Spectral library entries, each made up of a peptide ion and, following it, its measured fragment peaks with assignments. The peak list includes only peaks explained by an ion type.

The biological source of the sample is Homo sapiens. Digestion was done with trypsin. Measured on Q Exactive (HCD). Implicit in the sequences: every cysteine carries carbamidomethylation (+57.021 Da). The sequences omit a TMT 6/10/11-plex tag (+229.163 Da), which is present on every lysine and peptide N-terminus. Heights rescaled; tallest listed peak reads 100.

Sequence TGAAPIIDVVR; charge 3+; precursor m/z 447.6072
[811.503,7%] = y7; [740.450,7%] = b6; [714.451,15%] = y6; [712.455,6%] = a6; [627.366,5%] = b5; [601.367,46%] = y5; [584.339,1%] = y5-17; [530.313,100%] = b4; [512.304,1%] = b4-18; [502.318,20%] = a4;
[488.282,30%] = y4; [471.256,3%] = y4-17; [459.276,72%] = b3; [441.267,1%] = b3-18; [439.256,2%] = internal-PIID; [431.281,27%] = a3; [388.239,19%] = b2; [373.255,35%] = y3; [370.229,1%] = b2-18; [360.244,2%] = a2;
[356.229,2%] = y3-17; [342.202,3%] = internal-IID; [331.218,5%] = b1; [328.186,5%] = internal-IDV; [314.171,2%] = internal-DVV; [303.223,2%] = a1; [274.187,4%] = y2; [257.161,11%] = y2-17; [230.170,7%] = whole tag; [229.118,5%] = internal-ID;
[215.103,5%] = internal-DV; [211.144,5%] = internal-PI; [201.123,1%] = internal-ID-28; [199.144,2%] = internal-VV; [187.108,5%] = internal-DV-28; [183.149,19%] = internal-PI-28; [175.119,23%] = y1; [171.149,3%] = internal-VV-28; [169.097,1%] = internal-AP; [158.092,4%] = y1-17
Assignment confidence: near certain

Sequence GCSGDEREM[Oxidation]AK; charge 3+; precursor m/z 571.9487
[706.301,100%] = b5; [659.390,8%] = y4-64; [591.274,11%] = b4; [550.615,96%] = prec-64^3; [530.351,24%] = y3-64; [504.771,11%] = y6^2; [496.225,7%] = b7^2; [472.771,96%] = y6-64^2; [447.312,34%] = y2; [376.276,39%] = y1;
[287.192,24%] = b1; [230.170,54%] = whole tag
Assignment confidence: near certain

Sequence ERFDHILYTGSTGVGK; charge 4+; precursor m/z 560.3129
[1027.550,3%] = b6; [914.469,7%] = b5; [844.935,3%] = b13-18^2; [777.410,10%] = b4; [765.898,5%] = b11-18^2; [760.380,3%] = b4-17; [731.388,7%] = b10^2; [722.383,4%] = b10-18^2; [702.879,3%] = b9^2; [693.873,7%] = b9-18^2;
[652.354,13%] = b8^2; [589.388,14%] = y4; [570.822,37%] = b7^2; [532.366,15%] = y3; [514.280,31%] = b6^2; [505.769,3%] = b6-17^2; [457.738,30%] = b5^2; [449.225,3%] = b5-17^2; [448.733,3%] = b5-18^2; [433.297,100%] = y2;
[389.208,30%] = b4^2; [376.276,25%] = y1; [230.170,35%] = whole tag; [159.077,3%] = internal-TG; [136.076,12%] = immonium Y; [120.081,10%] = immonium F
Assignment confidence: near certain

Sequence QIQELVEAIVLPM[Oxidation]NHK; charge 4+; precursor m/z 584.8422
[984.550,4%] = y6; [940.566,5%] = b6; [920.554,6%] = y6-64; [871.464,17%] = y5; [841.498,39%] = b5; [813.501,6%] = a5; [807.468,42%] = y5-64; [728.414,100%] = b4; [710.416,8%] = y4-64; [700.419,16%] = a4;
[627.374,18%] = y3; [599.372,35%] = b3; [513.335,18%] = y2; [492.778,9%] = y6^2; [471.313,37%] = b2; [460.779,7%] = y6-64^2; [443.317,5%] = a2; [436.237,57%] = y5^2; [413.240,8%] = internal-LVEA; [404.237,42%] = y5-64^2;
[387.710,7%] = y4^2; [376.276,39%] = y1; [358.229,33%] = b1; [355.710,7%] = y4-64^2; [330.234,5%] = a1; [314.192,4%] = y3^2; [314.171,14%] = internal-EAI; [300.155,7%] = internal-VEA; [284.196,8%] = internal-AIV; [245.095,6%] = internal-PM[Oxidation];
[230.170,26%] = whole tag; [229.118,10%] = internal-VE; [213.160,10%] = internal-LV; [201.124,5%] = internal-VE-28; [201.087,13%] = internal-EA; [185.165,13%] = internal-LV-28; [185.129,14%] = internal-AI; [173.092,4%] = internal-EA-28; [157.134,7%] = internal-AI-28
Assignment confidence: near certain

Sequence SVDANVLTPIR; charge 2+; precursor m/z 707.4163
[1097.635,16%] = y10; [1029.577,17%] = b8; [1011.564,17%] = b8-18; [998.560,29%] = y9; [928.530,33%] = b7; [883.534,89%] = y8; [815.444,59%] = b6; [812.497,5%] = y7; [795.471,9%] = y7-17; [787.450,13%] = a6;
[716.377,100%] = b5; [698.409,13%] = prec-18^2; [688.381,10%] = a5; [602.335,18%] = b4; [599.387,11%] = y5; [531.297,68%] = b3; [486.305,10%] = y4; [469.276,6%] = y4-17; [416.271,15%] = b2; [400.182,4%] = internal-VDAN;
[388.277,12%] = a2; [385.255,29%] = y3; [368.229,49%] = y3-17; [317.202,41%] = b1; [289.207,15%] = a1; [271.176,5%] = y2-17; [230.170,74%] = whole tag; [211.144,14%] = internal-PI; [186.087,3%] = internal-AN; [183.149,22%] = internal-PI-28;
[175.119,61%] = y1; [158.092,4%] = y1-17
Assignment confidence: near certain

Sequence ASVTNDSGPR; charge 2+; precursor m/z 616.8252
[961.479,8%] = b8; [932.443,14%] = y9; [904.458,9%] = b7; [876.460,2%] = a7; [845.412,4%] = y8; [817.425,51%] = b6; [800.396,2%] = b6-17; [746.343,6%] = y7; [702.398,10%] = b5; [645.293,2%] = y6;
[628.270,2%] = y6-17; [607.820,5%] = prec-18^2; [588.355,10%] = b4; [531.251,4%] = y5; [514.225,2%] = y5-17; [487.308,18%] = b3; [459.313,9%] = a3; [416.225,100%] = y4; [399.199,7%] = y4-17; [398.214,4%] = y4-18;
[388.239,19%] = b2; [360.243,2%] = a2; [331.125,2%] = internal-TND; [329.193,5%] = y3; [312.166,14%] = y3-17; [301.207,18%] = b1; [273.212,11%] = a1; [272.171,5%] = y2; [255.145,31%] = y2-17; [230.170,33%] = whole tag;
[175.119,12%] = y1; [158.092,5%] = y1-17; [155.081,2%] = internal-GP
Assignment confidence: near certain